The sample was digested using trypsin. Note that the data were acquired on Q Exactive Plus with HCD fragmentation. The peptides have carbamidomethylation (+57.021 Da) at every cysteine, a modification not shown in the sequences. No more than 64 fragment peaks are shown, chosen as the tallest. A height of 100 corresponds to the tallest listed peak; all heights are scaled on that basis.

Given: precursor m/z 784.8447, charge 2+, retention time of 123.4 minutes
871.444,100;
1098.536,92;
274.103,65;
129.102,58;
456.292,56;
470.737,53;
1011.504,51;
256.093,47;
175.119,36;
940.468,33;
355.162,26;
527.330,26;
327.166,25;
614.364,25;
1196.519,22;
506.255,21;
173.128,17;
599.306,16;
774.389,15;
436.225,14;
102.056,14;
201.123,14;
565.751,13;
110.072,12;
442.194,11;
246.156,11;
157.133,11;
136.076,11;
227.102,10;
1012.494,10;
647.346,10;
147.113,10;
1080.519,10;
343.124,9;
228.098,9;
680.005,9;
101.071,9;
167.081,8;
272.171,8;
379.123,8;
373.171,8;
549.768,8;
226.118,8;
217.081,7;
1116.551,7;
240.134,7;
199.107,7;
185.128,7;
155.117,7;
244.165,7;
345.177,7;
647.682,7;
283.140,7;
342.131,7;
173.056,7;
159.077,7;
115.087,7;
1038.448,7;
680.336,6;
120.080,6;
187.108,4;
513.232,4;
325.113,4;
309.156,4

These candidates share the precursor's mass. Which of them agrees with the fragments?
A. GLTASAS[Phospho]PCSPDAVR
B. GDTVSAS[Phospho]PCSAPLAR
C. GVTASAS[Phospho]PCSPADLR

Candidate B: GDTVSAS[Phospho]PCSAPLAR. Compare the matched b and y ions: 1 for A, 13 for B and 1 for C.

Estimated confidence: high
Marked peaks:
- y8, 871.444
- y11-H3PO4, 1098.536
- b3, 274.103
- y4, 456.292
- y9-H3PO4++, 470.737
- y10-H3PO4, 1011.504
- b3-H2O, 256.093
- y1, 175.119
- y9-H3PO4, 940.468
- b4-H2O, 355.162
- y5, 527.330
- y6, 614.364
- y11, 1196.519
- y10-H3PO4++, 506.255
- int(TV-CO), 173.128
- y12-H3PO4++, 599.306
- y7, 774.389
- y8++, 436.225
- int(TV), 201.123
- b5-H2O, 442.194
- y2, 246.156
- int(LA-CO), 157.133
- b4, 373.171
- y11-H3PO4++, 549.768
- int(DT), 217.081
- int(LA), 185.128
- a4, 345.177
- b2, 173.056
- int(SA), 159.077
- y9, 1038.448
- int(VS), 187.108
- b6-H2O, 513.232